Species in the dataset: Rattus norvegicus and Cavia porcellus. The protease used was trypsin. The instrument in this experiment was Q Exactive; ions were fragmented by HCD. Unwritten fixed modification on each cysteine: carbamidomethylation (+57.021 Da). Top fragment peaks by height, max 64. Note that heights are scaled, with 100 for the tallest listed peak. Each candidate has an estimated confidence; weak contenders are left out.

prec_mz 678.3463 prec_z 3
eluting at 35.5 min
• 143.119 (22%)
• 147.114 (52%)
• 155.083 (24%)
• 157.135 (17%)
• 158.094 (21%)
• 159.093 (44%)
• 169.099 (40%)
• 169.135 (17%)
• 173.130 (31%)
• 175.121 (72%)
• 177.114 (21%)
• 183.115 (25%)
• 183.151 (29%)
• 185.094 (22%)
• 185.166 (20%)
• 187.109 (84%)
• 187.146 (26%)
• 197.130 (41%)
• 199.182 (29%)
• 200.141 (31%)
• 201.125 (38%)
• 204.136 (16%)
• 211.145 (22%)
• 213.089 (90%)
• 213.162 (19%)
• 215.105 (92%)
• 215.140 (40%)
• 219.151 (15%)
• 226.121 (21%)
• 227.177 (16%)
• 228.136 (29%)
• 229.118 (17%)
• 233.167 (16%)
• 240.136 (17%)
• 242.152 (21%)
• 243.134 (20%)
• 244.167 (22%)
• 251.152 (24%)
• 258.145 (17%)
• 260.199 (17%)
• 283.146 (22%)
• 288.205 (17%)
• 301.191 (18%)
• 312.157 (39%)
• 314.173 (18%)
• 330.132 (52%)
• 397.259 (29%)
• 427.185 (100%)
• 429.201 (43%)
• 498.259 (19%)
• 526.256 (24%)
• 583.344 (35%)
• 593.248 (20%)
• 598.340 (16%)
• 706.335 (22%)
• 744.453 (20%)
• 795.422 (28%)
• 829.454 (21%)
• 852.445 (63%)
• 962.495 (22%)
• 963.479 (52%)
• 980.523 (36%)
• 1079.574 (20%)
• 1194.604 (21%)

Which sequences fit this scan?
VDVDVPDVDVQGPDWHLK (very strong)

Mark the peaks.
147.11,y1
260.20,y2
397.26,y3
583.34,y4
795.42,y6
852.45,y7
1079.57,y9
1194.60,y10
215.11,b2
314.17,b3
429.20,b4
962.50,y8-H2O
963.48,y8-NH3
187.11,a2
312.16,internal-DVP
330.13,internal-DVD
427.19,internal-DVPD
526.26,internal-PDVDV
159.09,Imm-W

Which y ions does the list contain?
y1, y2, y3, y4, y6, y7, y9 and y10.

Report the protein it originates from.
AHNAK nucleoprotein (Ahnak, A0ABK0LFP9, Rattus norvegicus), residues 2439 to 2456.

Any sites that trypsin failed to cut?
Missed sites: 0.

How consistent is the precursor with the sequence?
The m/z calculates to 678.3373, so the error is +13.2 ppm.